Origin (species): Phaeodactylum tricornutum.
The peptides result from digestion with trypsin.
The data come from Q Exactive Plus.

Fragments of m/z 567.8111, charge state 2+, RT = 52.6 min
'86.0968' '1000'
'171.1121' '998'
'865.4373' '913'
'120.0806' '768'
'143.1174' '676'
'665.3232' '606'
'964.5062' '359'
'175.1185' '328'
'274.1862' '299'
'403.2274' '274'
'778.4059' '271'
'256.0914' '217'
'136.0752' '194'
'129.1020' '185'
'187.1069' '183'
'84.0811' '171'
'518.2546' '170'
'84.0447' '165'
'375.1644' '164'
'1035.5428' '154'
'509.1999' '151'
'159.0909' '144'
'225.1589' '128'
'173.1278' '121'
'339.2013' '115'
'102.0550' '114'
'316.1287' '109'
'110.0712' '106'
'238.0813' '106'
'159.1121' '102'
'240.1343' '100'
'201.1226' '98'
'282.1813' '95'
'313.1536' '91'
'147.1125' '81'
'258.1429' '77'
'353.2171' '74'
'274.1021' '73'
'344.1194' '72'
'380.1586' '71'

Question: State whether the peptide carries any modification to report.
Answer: Negative.

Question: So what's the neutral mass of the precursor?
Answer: 1133.608 Da, which is the difference m/z − 1.00728 multiplied by 2.

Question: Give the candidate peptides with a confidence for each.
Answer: VAVSIFDEVR
How sure: 0.99
Alternatives: none

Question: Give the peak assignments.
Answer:
mz,ion
175.1185,y_1
274.1862,y_2
403.2274,y_3
518.2546,y_4
665.3232,y_5
778.4059,y_6
865.4373,y_7
964.5062,y_8
1035.5428,y_9
171.1121,b_2
339.2013,b_4-H2O
143.1174,a_2
159.1121,internal VS-CO
173.1278,internal SI-CO
187.1069,internal VS
201.1226,internal SI
240.1343,internal AVS-H2O
258.1429,internal AVS
84.0447,E-H2O immonium
86.0968,L/I immonium
102.0550,E immonium
120.0806,F immonium

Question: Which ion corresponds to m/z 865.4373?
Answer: m/z 865.4373 represents y_7, namely the last 7 residues (SIFDEVR), charge 1+.

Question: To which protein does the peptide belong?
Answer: C2 domain-containing protein (PTTT1_LOCUS27085, A0A8J9X5P0), residues 34 to 43.

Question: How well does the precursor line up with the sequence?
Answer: Taking 567.8113 as the calculated m/z, the error equals -0.4 ppm.

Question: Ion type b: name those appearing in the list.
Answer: b2.